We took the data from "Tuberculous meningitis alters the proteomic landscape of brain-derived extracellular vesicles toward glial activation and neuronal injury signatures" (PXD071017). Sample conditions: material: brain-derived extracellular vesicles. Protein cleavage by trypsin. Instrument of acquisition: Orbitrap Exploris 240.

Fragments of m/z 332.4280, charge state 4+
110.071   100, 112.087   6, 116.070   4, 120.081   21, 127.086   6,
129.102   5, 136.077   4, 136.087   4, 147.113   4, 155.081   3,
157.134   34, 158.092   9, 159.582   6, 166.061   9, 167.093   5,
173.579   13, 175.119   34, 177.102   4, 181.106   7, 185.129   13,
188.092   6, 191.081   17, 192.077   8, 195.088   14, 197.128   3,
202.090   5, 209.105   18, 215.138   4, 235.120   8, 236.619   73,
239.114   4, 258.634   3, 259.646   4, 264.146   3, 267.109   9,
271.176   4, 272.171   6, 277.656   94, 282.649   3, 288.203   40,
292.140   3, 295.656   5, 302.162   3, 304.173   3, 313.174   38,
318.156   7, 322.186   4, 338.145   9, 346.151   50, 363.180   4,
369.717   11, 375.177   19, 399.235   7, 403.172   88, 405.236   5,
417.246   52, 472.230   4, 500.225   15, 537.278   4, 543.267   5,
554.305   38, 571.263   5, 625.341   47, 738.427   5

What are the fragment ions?
110.071 [immonium H], 277.656 [y4²⁺], 403.172 [b4-H2O], 417.246 [y3], 346.151 [b3-H2O], 625.341 [y5], 288.203 [y2], 554.305 [y4], 313.174 [y5²⁺], 157.134 [AL-CO internal], 175.119 [y1], 209.105 [AH internal], 500.225 [b5-H2O], 195.088 [HG internal], 173.579 [b3-H2O²⁺], 185.129 [AL internal], 369.717 [y6²⁺], 267.109 [HE internal], 338.145 [AHE internal], 158.092 [y1-NH3], 235.120 [PH internal], 181.106 [AH-CO internal], 399.235 [y3-H2O], 127.086 [GP-CO internal], 112.087 [immonium R-NH3], 571.263 [b6-H2O], 202.090 [b4-H2O²⁺], 738.427 [y6], 405.236 [y7²⁺], 167.093 [HG-CO internal], 537.278 [y4-NH3], 271.176 [y2-NH3], 239.114 [HE-CO internal], 322.186 [LAH internal], 363.180 [HGPA internal], 304.173 [y5-H2O²⁺], 292.140 [PHG internal], 155.081 [GP internal]

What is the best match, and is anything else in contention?
EPHGPALAHELR - high

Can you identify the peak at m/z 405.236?
The peak at m/z 405.236 is y7²⁺: the last 7 residues (ALAHELR), charge 2+.

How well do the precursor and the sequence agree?
The theoretical m/z is 332.4283, which gives an error of -0.9 ppm.